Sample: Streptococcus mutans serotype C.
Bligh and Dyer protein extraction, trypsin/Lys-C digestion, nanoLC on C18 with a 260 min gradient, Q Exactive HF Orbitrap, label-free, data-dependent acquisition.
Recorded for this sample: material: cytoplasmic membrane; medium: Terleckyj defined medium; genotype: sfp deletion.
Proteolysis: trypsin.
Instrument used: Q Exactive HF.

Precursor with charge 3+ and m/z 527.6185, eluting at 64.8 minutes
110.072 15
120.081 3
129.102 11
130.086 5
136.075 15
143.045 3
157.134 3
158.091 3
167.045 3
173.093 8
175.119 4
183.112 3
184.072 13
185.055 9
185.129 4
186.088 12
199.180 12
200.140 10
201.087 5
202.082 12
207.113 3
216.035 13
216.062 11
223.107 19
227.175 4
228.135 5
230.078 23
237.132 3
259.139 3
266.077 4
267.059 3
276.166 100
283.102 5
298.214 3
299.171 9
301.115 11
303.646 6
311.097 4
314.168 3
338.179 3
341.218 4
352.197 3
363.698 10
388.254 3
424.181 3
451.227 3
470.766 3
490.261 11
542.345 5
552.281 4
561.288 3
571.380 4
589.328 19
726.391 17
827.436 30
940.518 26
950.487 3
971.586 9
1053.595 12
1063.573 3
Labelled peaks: y1 at 175.12; y2 at 276.17; y4 at 490.26; y5 at 589.33; y6 at 726.39; y6++ at 363.70; y7 at 827.44; y8 at 940.52; y8++ at 470.77; y9 at 1053.60; b2 at 230.08; b3 at 301.12; y1-NH3 at 158.09; y2-NH3 at 259.14; b3-H2O at 283.10; a2 at 202.08; int AN at 186.09; int LL-CO at 199.18; int NL-CO at 200.14; int LL at 227.18; int NL at 228.14; int ANL at 299.17; int VVD at 314.17; int THV at 338.18; int NLL at 341.22; int LTH at 352.20; int HVVD at 451.23; immonium H at 110.07
Putative IDs:
- NDANLLLTHVVDTR, 99%
Formula: C67H113N21O23
Theoretical neutral mass: 1579.8318 Da
Error: +1.2 ppm
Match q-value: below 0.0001
Protein: Universal stress protein (IGS65_009305, A0AAX1K329)
Residues: 31-44